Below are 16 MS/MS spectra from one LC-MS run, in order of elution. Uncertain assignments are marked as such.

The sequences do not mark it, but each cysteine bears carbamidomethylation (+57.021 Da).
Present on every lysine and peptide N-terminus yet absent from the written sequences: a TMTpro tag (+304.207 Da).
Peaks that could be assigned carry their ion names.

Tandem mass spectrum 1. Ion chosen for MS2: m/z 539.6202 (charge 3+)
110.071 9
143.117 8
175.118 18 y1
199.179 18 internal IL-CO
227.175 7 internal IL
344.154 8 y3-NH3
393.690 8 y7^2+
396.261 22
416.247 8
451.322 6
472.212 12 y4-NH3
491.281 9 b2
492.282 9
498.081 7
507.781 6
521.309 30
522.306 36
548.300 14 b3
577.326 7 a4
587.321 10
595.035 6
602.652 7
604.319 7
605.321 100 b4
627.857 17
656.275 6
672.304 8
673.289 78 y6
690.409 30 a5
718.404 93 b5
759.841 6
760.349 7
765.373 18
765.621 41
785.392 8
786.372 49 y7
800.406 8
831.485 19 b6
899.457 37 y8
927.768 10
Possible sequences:
1. GEGGILIN[Ammonia-loss]SQGER | 0.40
2. GEGGILINSQ[Ammonia-loss]GER | 0.30
Localization is not certain.

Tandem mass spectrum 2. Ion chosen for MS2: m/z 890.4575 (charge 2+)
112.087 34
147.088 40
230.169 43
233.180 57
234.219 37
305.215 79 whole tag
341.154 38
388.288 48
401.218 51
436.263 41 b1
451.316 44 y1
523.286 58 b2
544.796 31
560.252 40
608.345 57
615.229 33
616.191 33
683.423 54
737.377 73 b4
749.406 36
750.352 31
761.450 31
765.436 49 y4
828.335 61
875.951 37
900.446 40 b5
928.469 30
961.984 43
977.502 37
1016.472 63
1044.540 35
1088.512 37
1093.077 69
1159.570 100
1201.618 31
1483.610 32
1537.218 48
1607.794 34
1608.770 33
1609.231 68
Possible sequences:
1. MSVDYN[Deamidated]GEQK | 0.85

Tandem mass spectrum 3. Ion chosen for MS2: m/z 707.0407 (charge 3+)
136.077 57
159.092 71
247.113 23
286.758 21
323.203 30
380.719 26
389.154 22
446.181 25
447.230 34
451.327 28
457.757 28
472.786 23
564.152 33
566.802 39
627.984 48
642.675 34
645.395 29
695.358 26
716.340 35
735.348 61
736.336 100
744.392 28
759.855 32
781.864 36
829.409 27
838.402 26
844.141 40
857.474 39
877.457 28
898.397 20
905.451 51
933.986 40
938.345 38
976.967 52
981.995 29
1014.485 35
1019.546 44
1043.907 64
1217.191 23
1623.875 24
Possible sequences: unidentified

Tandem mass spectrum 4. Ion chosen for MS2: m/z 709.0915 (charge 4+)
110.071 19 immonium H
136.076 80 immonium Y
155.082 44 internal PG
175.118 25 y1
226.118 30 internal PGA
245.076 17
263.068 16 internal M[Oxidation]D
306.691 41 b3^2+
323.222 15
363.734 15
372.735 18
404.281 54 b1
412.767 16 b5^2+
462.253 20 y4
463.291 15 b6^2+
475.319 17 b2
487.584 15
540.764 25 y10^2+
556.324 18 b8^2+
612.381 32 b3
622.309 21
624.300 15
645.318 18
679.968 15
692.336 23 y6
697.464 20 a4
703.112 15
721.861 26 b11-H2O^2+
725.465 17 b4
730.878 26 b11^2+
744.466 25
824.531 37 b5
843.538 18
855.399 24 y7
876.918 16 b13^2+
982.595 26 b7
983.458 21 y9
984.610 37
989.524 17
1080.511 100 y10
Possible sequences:
1. VAHIVTGEM[Oxidation]DSYEPGAYTEGVMR via the M+1 peak | 0.99

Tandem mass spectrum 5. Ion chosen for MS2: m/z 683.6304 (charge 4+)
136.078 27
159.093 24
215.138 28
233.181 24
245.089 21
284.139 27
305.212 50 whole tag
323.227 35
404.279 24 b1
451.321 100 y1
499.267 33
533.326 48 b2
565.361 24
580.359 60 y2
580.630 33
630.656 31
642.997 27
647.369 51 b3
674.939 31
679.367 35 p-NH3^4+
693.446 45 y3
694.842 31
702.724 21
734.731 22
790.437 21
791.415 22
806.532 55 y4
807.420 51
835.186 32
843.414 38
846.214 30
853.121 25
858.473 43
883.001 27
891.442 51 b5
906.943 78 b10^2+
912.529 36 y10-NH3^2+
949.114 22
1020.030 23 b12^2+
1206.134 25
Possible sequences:
1. VENEDMN[Deamidated]KDQILLEK | 0.75
2. VENEDMNKDQ[Deamidated]ILLEK | 0.20
Localization is not certain.

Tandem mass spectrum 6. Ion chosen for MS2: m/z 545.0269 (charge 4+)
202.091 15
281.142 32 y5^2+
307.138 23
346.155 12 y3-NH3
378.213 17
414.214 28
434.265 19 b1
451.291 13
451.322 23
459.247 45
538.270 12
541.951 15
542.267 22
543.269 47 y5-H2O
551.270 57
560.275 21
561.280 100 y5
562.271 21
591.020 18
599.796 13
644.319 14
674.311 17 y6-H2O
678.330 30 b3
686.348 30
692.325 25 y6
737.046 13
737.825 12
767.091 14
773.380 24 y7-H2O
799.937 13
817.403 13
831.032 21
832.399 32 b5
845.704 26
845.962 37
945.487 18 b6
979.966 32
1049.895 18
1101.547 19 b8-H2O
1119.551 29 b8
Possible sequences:
1. EEDAT[Dehydrated]LSSPAVVMPTMGR | 0.15
2. EEDATLSS[Dehydrated]PAVVMPTMGR | 0.10
3. EEDATLS[Dehydrated]SPAVVMPTMGR | 0.10
Localization is not certain.

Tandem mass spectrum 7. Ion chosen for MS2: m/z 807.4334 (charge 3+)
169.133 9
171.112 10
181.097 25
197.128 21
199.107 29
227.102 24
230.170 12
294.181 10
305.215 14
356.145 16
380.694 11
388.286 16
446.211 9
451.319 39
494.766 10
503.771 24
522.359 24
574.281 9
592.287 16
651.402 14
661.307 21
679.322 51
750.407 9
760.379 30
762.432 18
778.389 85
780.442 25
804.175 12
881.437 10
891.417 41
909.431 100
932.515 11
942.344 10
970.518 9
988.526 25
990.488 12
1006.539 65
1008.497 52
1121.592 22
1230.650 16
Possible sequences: no reliable match

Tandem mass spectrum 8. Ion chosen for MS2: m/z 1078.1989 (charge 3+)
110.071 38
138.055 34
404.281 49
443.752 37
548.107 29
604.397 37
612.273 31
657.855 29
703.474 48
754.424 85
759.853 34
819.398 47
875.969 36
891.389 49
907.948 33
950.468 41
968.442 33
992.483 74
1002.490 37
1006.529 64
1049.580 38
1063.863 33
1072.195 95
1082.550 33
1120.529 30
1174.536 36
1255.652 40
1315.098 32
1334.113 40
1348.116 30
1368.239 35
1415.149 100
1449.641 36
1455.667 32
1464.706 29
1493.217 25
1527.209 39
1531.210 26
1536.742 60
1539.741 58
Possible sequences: unassigned

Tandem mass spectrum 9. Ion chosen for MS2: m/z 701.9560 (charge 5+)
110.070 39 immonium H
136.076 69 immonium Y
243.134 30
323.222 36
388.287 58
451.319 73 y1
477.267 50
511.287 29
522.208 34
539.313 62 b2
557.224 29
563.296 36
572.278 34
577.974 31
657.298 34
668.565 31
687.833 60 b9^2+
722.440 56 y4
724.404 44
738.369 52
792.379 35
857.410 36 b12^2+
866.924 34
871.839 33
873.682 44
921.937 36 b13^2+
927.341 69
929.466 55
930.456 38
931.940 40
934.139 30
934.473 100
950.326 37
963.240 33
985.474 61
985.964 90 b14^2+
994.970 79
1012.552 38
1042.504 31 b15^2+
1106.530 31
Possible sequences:
1. SFPSYYTSHVQ[Ammonia-loss]EEQIEVEETIEAAK | 0.35

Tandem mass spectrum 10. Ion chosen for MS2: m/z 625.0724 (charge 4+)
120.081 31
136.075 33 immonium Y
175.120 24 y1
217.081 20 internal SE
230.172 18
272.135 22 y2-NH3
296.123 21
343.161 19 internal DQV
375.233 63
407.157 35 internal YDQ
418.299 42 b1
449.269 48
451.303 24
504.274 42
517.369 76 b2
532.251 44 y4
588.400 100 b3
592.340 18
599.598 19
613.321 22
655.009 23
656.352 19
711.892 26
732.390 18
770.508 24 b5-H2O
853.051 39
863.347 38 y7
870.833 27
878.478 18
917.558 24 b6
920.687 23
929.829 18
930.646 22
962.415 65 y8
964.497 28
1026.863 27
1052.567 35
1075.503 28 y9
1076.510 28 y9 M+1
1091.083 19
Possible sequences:
1. LVALSEYDQVLVESDNENR | 0.99

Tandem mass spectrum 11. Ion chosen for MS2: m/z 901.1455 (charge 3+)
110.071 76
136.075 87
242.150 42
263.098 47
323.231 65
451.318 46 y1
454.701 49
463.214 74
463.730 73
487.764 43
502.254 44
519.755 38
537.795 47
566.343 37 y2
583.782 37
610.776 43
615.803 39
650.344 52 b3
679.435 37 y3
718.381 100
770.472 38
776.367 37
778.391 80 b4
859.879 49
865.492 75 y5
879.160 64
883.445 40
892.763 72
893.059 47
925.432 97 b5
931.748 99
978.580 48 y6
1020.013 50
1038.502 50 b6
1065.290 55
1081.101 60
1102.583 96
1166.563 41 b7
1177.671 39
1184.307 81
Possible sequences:
1. ETDQM[Oxidation]LQVLQESLGELDK via the M+1 peak | 0.99

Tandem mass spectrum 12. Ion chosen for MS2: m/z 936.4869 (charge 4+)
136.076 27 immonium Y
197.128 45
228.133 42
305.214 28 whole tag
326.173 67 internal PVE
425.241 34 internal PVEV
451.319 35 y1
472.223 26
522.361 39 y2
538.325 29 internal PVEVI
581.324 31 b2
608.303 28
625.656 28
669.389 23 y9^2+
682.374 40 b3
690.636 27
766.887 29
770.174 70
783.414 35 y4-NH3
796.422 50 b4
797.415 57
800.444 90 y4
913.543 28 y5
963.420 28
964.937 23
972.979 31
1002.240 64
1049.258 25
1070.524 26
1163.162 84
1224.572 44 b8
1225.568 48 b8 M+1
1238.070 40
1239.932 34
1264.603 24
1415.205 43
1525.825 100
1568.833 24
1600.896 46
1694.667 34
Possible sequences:
1. FETNPEDSPADQTLIVQSQPVEVIYDAK via the M+1 peak | 0.90

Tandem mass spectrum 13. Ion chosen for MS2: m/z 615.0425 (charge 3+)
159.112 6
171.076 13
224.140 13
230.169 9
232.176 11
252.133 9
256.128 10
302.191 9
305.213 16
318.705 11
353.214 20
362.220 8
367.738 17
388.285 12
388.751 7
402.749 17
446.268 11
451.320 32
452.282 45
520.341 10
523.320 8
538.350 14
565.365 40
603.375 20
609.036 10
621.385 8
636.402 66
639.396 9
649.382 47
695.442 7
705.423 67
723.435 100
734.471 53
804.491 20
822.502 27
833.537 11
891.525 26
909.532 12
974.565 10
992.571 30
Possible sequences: unidentified

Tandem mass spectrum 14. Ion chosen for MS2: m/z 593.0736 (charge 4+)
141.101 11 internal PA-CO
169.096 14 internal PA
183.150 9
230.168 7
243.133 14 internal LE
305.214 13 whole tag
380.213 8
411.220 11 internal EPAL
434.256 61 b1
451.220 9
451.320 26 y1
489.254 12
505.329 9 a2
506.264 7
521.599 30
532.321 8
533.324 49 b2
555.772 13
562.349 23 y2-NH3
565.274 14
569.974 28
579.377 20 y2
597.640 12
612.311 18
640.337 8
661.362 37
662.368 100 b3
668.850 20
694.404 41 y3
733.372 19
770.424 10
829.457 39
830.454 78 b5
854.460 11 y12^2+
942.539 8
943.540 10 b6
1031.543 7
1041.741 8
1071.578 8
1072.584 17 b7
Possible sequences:
1. EVEPALELLEPIDQK with a calcium ion in place of two protons (+37.947 Da) (unlocalised) | 0.90

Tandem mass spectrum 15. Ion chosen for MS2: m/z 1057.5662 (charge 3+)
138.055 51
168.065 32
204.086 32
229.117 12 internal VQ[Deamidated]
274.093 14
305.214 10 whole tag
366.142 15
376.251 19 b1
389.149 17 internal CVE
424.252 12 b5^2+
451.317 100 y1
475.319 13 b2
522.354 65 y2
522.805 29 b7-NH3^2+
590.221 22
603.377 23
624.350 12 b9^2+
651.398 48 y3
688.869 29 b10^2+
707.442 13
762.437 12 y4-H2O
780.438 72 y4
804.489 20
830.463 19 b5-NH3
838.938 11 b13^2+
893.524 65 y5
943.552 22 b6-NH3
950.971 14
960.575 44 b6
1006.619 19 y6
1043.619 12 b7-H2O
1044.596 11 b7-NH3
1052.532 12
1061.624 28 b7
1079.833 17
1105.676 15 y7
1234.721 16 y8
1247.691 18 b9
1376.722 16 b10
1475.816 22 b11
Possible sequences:
1. AVQ[Deamidated]SRLTGEEVNSCVEVLLEEAK via the M+1 peak | 0.90

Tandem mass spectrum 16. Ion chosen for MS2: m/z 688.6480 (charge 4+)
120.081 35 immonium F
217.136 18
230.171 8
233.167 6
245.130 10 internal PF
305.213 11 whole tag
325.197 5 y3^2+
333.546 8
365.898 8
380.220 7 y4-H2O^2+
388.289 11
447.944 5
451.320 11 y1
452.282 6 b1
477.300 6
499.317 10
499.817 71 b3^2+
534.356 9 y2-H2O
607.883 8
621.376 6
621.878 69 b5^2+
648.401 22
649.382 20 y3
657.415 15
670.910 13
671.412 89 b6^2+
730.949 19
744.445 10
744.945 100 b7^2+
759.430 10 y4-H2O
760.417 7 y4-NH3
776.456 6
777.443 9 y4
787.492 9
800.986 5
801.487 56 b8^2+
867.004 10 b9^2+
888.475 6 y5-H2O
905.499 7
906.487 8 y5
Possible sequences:
1. FNKPFVFLMIEQN[Ammonia-loss]TK | 0.60
2. FNKPFVFLMIEQ[Ammonia-loss]NTK | 0.15
Localization is not certain.

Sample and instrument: The sample under study is from Homo sapiens. Sample conditions: run type: fraction series; material: spinal cord tissue; extract: high-pH reversed-phase peptide fraction; fraction: 60. Proteolysis: trypsin. MS2 spectra: HCD, acquired on Orbitrap Astral.